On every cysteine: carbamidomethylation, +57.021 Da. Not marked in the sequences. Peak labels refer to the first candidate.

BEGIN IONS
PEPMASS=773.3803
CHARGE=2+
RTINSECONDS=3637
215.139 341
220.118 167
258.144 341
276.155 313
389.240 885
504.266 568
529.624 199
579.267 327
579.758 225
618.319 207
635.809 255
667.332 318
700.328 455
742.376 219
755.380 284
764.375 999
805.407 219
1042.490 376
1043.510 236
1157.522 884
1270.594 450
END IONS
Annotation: y2 +EK at 276.155, y3 +L at 389.240, y4 +D at 504.266, y5 +Y at 667.332, b6 at 742.376, b8 +HY at 1042.490, b9 +D at 1157.522, b9++ at 579.267, b10 +L at 1270.594, b10++ at 635.809, b11++ +E at 700.328, y2-H2O at 258.144, a2 at 215.139, prec-H2O++ at 764.375
Match: EILDRDHYDLEK (confident, 99%)
PTMs: none; Chemical formula: C67H104N18O24; Calculated mass: 1544.7471 Da; Precursor mass error: -0.7 ppm; Matched intensity: 81%; Bond coverage: 6 of 11; Protein match: Lon protease (lon, O66605); Neutral mass: 1544.746 Da; Residues whose order the peaks leave open: E1-D6

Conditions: Source species: Aquifex aeolicus. Conditions of this sample: strain: VF5; material: cells; medium: SME mineral medium with H2/CO2 and thiosulfate; time: late exponential phase; extract: soluble fraction. Digestion was done with trypsin. How were the spectra acquired? On Q Exactive, using HCD.